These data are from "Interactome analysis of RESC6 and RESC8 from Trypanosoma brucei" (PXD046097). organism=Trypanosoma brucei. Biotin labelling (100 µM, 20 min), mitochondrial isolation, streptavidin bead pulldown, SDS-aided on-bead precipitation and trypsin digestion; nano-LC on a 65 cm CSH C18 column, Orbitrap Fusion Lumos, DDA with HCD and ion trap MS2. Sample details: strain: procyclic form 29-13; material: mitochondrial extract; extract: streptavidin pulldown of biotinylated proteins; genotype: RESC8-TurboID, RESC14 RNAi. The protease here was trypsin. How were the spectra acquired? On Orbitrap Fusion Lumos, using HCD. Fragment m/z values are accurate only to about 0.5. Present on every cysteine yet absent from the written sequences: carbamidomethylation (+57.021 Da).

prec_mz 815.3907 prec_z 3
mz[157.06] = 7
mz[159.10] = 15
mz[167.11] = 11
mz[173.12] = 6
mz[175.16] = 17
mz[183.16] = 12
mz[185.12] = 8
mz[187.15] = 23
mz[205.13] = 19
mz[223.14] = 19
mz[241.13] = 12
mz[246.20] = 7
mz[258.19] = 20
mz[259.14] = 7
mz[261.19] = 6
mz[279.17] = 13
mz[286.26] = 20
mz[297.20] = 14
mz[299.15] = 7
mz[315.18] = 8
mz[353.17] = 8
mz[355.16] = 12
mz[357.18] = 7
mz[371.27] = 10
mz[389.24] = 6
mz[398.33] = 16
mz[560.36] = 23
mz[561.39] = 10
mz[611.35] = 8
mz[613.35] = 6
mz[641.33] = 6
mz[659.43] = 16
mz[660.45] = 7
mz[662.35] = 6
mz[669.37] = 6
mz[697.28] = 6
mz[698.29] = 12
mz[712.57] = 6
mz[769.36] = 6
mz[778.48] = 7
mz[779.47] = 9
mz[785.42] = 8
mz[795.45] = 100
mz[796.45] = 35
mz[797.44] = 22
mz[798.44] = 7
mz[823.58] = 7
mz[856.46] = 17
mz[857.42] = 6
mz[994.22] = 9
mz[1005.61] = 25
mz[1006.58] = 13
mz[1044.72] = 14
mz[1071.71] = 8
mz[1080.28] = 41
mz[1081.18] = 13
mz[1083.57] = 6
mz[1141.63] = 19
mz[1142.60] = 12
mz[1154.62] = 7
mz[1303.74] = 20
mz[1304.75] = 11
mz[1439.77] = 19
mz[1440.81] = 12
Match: VWATADRPEDPSNPLPSGYSER, 0.99
Elemental formula: C106H158N30O37; Theoretical neutral mass: 2443.1404 Da; Error: +4.0 ppm; Cleavages seen: 10 of 21; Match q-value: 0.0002; From protein: Dynein heavy chain, putative (Tb04.5E12.710, Q580B5); Residues: 3759-3780; Protein's organism: Trypanosoma brucei; Observed mass: 2443.150 Da; Order not shown by the fragments: V1-W2, A5-D10, P11-S12, P14-L15, G18-E21
Peak assignments:
mz[157.06] = 7 [unassigned]
mz[159.10] = 15 [imm W]
mz[167.11] = 11 [unassigned]
mz[173.12] = 6 [unassigned]
mz[175.16] = 17 [y1]
mz[183.16] = 12 [unassigned]
mz[185.12] = 8 [unassigned]
mz[187.15] = 23 [unassigned]
mz[205.13] = 19 [unassigned]
mz[223.14] = 19 [unassigned]
mz[241.13] = 12 [unassigned]
mz[246.20] = 7 [unassigned]
mz[258.19] = 20 [a2]
mz[259.14] = 7 [unassigned]
mz[261.19] = 6 [unassigned]
mz[279.17] = 13 [unassigned]
mz[286.26] = 20 [b2]
mz[297.20] = 14 [unassigned]
mz[299.15] = 7 [unassigned]
mz[315.18] = 8 [unassigned]
mz[353.17] = 8 [unassigned]
mz[355.16] = 12 [unassigned]
mz[357.18] = 7 [b3]
mz[371.27] = 10 [unassigned]
mz[389.24] = 6 [unassigned]
mz[398.33] = 16 [y7^2]
mz[560.36] = 23 [y10^2]
mz[561.39] = 10 [unassigned]
mz[611.35] = 8 [y5]
mz[613.35] = 6 [unassigned]
mz[641.33] = 6 [unassigned]
mz[659.43] = 16 [unassigned]
mz[660.45] = 7 [unassigned]
mz[662.35] = 6 [unassigned]
mz[669.37] = 6 [unassigned]
mz[697.28] = 6 [unassigned]
mz[698.29] = 12 [y6]
mz[712.57] = 6 [unassigned]
mz[769.36] = 6 [unassigned]
mz[778.48] = 7 [y7-NH3]
mz[779.47] = 9 [unassigned]
mz[785.42] = 8 [unassigned]
mz[795.45] = 100 [y7]
mz[796.45] = 35 [y7 iso1]
mz[797.44] = 22 [unassigned]
mz[798.44] = 7 [unassigned]
mz[823.58] = 7 [unassigned]
mz[856.46] = 17 [unassigned]
mz[857.42] = 6 [unassigned]
mz[994.22] = 9 [y18^2]
mz[1005.61] = 25 [y9]
mz[1006.58] = 13 [y9 iso1]
mz[1044.72] = 14 [y19^2]
mz[1071.71] = 8 [unassigned]
mz[1080.28] = 41 [y20^2]
mz[1081.18] = 13 [unassigned]
mz[1083.57] = 6 [unassigned]
mz[1141.63] = 19 [b10]
mz[1142.60] = 12 [b10 iso1]
mz[1154.62] = 7 [unassigned]
mz[1303.74] = 20 [y12]
mz[1304.75] = 11 [y12 iso1]
mz[1439.77] = 19 [b13]
mz[1440.81] = 12 [b13 iso1]